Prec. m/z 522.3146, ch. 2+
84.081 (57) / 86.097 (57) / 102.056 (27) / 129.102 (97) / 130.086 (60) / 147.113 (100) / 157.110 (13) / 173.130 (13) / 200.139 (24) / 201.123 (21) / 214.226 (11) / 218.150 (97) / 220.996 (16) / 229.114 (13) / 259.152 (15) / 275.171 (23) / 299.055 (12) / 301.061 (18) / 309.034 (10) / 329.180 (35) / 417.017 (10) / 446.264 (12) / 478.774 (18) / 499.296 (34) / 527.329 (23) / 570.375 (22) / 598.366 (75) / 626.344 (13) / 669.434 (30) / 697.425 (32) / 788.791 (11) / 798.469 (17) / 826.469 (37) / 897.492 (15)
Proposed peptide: RGTIAVVEAK (99%)
Modifications: none
Matched intensity: 76%
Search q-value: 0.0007
Protein match: 3-hydroxyacyl-[acyl-carrier-protein] dehydratase FabZ (fabZ, Q04M51)
Location: 112-121
Protein's organism: Streptococcus pneumoniae
Precursor neutral mass: 1042.615 Da
Matched peaks:
K-NH3 immonium 84.081
L/I immonium 86.097
E immonium 102.056
y1-H2O 129.102
y1-NH3 130.086
y1 147.113
y2-H2O 200.139
y2-NH3 201.123
y2 218.150
y3-H2O 329.180
y4 446.264
b5 499.296
y5-H2O 527.329
a6 570.375
b6 598.366
b7 697.425
b8 826.469

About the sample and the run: Species in the dataset: Streptococcus pneumoniae TIGR4 and Streptococcus pneumoniae D39. Proteolysis was carried out with trypsin. The spectra come from Q Exactive HF, and fragmentation was by HCD.